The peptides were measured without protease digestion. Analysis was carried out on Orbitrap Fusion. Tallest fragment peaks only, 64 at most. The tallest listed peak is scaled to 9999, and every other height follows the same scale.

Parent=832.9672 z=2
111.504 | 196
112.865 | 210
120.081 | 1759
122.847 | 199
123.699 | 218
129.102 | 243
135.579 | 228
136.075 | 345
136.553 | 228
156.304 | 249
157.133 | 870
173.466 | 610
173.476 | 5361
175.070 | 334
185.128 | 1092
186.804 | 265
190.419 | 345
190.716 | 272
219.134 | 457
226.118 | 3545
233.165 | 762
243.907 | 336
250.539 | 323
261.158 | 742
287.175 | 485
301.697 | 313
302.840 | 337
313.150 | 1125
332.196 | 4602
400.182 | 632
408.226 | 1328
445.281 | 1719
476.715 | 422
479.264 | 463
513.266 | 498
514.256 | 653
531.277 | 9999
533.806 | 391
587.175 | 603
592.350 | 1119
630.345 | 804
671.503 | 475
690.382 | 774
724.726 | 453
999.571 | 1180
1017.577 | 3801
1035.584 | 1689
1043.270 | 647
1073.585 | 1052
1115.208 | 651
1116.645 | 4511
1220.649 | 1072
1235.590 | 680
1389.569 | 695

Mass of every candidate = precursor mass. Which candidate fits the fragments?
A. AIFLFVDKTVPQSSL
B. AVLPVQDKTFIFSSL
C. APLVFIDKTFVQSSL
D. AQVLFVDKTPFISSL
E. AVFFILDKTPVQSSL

Select A (AIFLFVDKTVPQSSL).

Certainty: 99%
Annotated peaks: 120.081 [imm(F)]; 157.133 [a2]; 175.070 [int(SS)]; 185.128 [b2]; 219.134 [y2]; 226.118 [int(PQ)]; 233.165 [int(IF-CO)]; 261.158 [int(IF)]; 313.150 [int(PQS)]; 332.196 [b3]; 400.182 [int(PQSS)]; 408.226 [int(FLF)]; 445.281 [b4]; 513.266 [y5-H2O]; 531.277 [y5]; 592.350 [b5]; 630.345 [y6]; 1017.577 [b9-H2O]; 1035.584 [b9]; 1073.585 [y10]; 1116.645 [b10-H2O]; 1220.649 [y11]